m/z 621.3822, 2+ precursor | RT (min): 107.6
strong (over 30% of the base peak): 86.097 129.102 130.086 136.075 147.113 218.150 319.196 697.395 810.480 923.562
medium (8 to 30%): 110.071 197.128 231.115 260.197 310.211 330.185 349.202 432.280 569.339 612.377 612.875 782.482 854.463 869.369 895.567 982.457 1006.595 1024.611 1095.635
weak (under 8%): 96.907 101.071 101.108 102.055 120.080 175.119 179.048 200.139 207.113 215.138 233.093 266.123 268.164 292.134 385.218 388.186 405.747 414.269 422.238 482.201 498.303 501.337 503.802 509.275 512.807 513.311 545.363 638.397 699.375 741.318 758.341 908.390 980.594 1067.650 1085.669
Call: RVEIAQILTAK
Reliability: confident
PTMs: none
Elemental formula: C55H100N16O16
Error: -0.4 ppm
Bonds covered: 8 of 10
Matched peaks: imm. L/I = 86.097; y1+ = 147.113; y1-H2O+ = 129.102; b6+ = 697.395; b7+ = 810.480; y2+ = 218.150; y1-NH3+ = 130.086; y3+ = 319.196; b8+ = 923.562; LT-H2O internal = 197.128; precursor-NH3++ = 612.875; b9+ = 1024.611; y4+ = 432.280; b10+ = 1095.635; precursor-H2O++ = 612.377; b6++ = 349.202; b5+ = 569.339; a8+ = 895.567; a7+ = 782.482; b9-H2O+ = 1006.595; b3+ = 385.218; y2-H2O+ = 200.139; y10-H2O+ = 1067.650; b9++ M+1 = 513.311; b7++ = 405.747; b4+ = 498.303; imm. E = 102.055; b9++ = 512.807; LT internal = 215.138; imm. Q = 101.071; y4-H2O+ = 414.269; y5+ = 545.363; b9-H2O++ = 503.802; imm. K = 101.108

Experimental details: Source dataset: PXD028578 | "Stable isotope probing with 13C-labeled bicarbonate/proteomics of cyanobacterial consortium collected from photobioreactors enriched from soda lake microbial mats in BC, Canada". Recorded for this sample: organism: cyanobacterial consortium (Candidatus Phormidium alkaliphilum with heterotrophic bacteria); material: cell pellet; treatment: 13C-bicarbonate (2% 13C); setting: stirred photobioreactor, 16:8 h light:dark. Proteins were proteolysed with trypsin. Spectra were acquired by HCD fragmentation; the instrument was Q Exactive.